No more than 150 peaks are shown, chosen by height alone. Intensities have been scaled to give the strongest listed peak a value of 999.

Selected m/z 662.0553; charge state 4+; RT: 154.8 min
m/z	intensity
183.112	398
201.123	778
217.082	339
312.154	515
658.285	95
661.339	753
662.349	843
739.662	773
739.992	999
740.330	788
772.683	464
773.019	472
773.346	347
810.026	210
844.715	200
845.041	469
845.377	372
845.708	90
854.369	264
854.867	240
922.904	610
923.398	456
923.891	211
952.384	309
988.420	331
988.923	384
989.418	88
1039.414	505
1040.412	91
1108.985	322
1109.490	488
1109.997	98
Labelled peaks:
658.285: y4
952.384: y6 +YM
1039.414: y7 +S
854.369: y13^2
922.904: y14^2 +H
988.420: y15^2 +M
1108.985: y18^2 +GAL
739.662: y18^3
772.683: y19^3 +V
844.715: y21^3 +SE
201.123: b2 +LS
183.112: b2-18
312.154: b3-18
217.082: internal SE
739.992: y18^3 13C
740.330: y18^3 13C2
773.019: y19^3 13C
854.867: y13^2 13C
923.398: y14^2 13C
923.891: y14^2 13C2
988.923: y15^2 13C
989.418: y15^2 13C2
1040.412: y7 13C
1109.490: y18^2 13C
1109.997: y18^2 13C2
Peptide: LSEVGALMHTETISHSYMHC[Carbamidomethyl]WR - 90%
PTMs: carbamidomethylation on C20
Calculated monoisotopic mass: 2644.1985 Da
Precursor mass error: -2.4 ppm
Matched intensity: 77%
Residues the ladder does not order: G5-L7, T10-H15, Y17-M18, H19-R22

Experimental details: The biological material was derived from Pseudomonas putida KT2440. Experimental condition: strain: PaW85 (KT2440 isogenic); material: whole cells; genotype: rluA deletion; medium: M9 glucose + casamino acids; time: mid-log phase. The protein sample was treated with trypsin for digestion. Note that the instrument was LTQ Orbitrap XL.